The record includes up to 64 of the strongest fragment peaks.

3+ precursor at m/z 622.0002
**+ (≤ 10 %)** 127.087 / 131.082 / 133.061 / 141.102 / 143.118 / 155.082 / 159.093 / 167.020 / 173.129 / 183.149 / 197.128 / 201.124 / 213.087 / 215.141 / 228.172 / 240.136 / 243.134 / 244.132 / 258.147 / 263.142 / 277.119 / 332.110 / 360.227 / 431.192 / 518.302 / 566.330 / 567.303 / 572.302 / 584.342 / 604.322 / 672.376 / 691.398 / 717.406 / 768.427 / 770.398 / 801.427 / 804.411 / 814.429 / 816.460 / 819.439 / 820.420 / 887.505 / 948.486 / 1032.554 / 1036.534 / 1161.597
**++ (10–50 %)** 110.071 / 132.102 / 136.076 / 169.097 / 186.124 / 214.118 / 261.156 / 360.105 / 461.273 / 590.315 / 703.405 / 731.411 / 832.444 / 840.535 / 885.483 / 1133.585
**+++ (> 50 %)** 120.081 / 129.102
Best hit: NVEKLFPGFEIETVKN
Match confidence: 99%
Mods: none; Formula: C86H134N20O26; Precursor mass error: +0.5 ppm; Bonds covered: 12 of 15; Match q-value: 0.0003; Protein match: Asparagine synthetase [glutamine-hydrolyzing] (ASNS, P08243); Protein positions: 218-233; Protein's organism: Homo sapiens; Precursor neutral mass: 1862.979 Da; Stretches of unproven order: N1-V2, E3-L5
Peak annotations: {"Imm-F": 120.081, "internal-PG-CO": 127.087, "y2++": 131.082, "y1+": 133.061, "internal-PG": 155.082, "internal-TV-CO": 173.129, "a2+": 186.124, "internal-TV": 201.124, "b2+": 214.118, "internal-EI-CO": 215.141, "internal-VK": 228.172, "internal-EK-H2O": 240.136, "internal-EI": 243.134, "y2-NH3+": 244.132, "internal-EK": 258.147, "y2+": 261.156, "internal-FE": 277.119, "y3+": 360.227, "internal-PGFE": 431.192, "y4+": 461.273, "internal-EKLF": 518.302, "b5-H2O+": 566.330, "y10++": 567.303, "y5-H2O+": 572.302, "b5+": 584.342, "y5+": 590.315, "y6+": 703.405, "b6+": 731.411, "y7-H2O+": 814.429, "y7+": 832.444, "b8+": 885.483, "b9+": 1032.554, "y9+": 1036.534, "y10+": 1133.585, "b10+": 1161.597}

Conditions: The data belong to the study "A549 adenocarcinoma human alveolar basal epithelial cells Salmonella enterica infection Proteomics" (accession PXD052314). The study's record names Escherichia coli and Homo sapiens. Sample conditions: strain: A549; material: cells. The peptides under study were measured in the absence of a protease digestion step. The fragmentation method was HCD, and the measurements were made on Orbitrap Exploris 480.